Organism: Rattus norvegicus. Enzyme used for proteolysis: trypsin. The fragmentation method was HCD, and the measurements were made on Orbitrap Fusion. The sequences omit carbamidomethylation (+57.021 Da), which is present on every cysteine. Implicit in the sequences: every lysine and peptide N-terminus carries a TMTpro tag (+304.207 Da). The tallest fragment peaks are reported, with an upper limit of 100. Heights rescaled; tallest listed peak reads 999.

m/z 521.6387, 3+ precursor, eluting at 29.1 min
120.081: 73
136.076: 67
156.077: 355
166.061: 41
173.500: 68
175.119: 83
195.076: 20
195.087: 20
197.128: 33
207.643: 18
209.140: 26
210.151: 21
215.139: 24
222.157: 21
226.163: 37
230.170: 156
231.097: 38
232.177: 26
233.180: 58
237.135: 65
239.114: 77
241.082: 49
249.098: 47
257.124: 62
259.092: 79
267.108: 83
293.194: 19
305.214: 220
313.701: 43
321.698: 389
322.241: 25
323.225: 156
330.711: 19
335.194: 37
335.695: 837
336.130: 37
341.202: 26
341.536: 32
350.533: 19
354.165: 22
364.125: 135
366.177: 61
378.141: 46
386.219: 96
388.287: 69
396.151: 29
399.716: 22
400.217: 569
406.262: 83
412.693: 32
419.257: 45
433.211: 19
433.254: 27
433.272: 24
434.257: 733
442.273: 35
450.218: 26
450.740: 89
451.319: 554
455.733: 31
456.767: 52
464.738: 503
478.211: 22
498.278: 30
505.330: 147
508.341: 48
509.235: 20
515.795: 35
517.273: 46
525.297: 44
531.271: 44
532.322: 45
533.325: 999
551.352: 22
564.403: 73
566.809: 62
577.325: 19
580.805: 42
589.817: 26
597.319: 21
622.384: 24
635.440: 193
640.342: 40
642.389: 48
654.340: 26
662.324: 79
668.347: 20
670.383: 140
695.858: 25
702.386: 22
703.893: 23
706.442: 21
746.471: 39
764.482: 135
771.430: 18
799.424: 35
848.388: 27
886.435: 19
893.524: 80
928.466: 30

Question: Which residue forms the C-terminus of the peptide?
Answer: The residue is lysine (K).

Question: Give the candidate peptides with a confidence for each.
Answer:
1. EVHEELAK | secure

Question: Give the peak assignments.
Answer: 451.319: y1; 226.163: y1^2; 635.440: y3; 764.482: y4; 893.524: y5; 515.795: y6^2; 434.257: b1; 533.325: b2; 670.383: b3; 335.695: b3^2; 799.424: b4; 400.217: b4^2; 928.466: b5; 464.738: b5^2; 746.471: y4-H2O; 455.733: b5-H2O^2; 406.262: a1; 505.330: a2; 642.389: a3; 771.430: a4; 209.140: internal VH-CO; 231.097: internal EE-CO; 237.135: internal VH; 239.114: internal HE-CO; 241.082: internal EE-H2O; 249.098: internal HE-H2O; 259.092: internal EE; 267.108: internal HE; 366.177: internal VHE; 378.141: internal HEE-H2O; 396.151: internal HEE; 509.235: internal HEEL; 305.214: cleaved tag

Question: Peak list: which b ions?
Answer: b1, b2, b3, b4 and b5.

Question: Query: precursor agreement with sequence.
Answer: -1.2 ppm, based on a calculated m/z of 521.6393.

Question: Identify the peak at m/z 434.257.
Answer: The peak at m/z 434.257 belongs to b1, i.e. the first residue (E), charge 1+.

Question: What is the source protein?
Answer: Zinc finger MYM-type containing 4 (Zmym4, A0A8I5YBQ0), residues 1537 to 1544.